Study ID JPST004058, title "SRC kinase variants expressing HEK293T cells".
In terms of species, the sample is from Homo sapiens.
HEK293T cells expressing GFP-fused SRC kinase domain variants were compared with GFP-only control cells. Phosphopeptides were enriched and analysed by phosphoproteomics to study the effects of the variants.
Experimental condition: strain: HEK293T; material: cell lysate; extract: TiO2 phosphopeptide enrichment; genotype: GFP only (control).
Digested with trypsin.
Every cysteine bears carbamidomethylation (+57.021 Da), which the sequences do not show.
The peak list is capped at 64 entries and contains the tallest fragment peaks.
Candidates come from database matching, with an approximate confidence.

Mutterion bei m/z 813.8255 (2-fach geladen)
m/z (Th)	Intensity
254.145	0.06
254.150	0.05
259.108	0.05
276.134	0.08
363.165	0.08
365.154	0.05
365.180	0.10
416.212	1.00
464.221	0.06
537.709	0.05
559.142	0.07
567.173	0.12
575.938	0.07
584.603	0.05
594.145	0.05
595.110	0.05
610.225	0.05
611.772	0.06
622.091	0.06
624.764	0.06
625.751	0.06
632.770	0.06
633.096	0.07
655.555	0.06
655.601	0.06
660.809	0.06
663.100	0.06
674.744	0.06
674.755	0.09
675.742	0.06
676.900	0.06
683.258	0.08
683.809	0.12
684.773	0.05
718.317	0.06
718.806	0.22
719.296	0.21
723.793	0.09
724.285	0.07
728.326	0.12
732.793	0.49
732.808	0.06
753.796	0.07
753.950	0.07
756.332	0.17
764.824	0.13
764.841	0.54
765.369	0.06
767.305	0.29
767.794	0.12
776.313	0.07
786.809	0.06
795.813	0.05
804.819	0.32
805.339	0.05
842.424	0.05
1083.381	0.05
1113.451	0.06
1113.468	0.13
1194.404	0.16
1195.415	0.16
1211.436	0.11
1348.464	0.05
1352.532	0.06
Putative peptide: QFSTAS(+79.97)DHEQPGVSG
Chance of being right: 80%
Next best: QFST(+79.97)ASDHEQPGVSG [15%]
From protein: TBC1 domain family member 9B (TBC1D9B, Q66K14)
Position in protein: 1236-1250
Protein's organism: Homo sapiens
Measured neutral mass: 1625.636 Da
Assigned peaks under the best match:
y(5): 416.212
p-H3PO4++: 764.841
b(13)++: 732.793
p-H2O++: 804.819
b(14)-H2O++: 767.305
b(7)-H3PO4: 719.296
b(10)-NH3 iso1: 1195.415
b(10)-NH3: 1194.404
b(14)-NH3++: 767.794
b(13)-H3PO4++: 683.809
b(10): 1211.436
b(13)-H2O++: 723.793
b(12)++: 683.258
b(3): 363.165
b(2): 276.134
b(13)-NH3++: 724.285
b(14)++: 776.313
b(10)-H3PO4: 1113.451
b(4): 464.221
b(12)-NH3++: 674.744
b(9): 1083.381
internal-PGV: 254.150
b(2)-NH3: 259.108
b(12)-NH3: 1348.464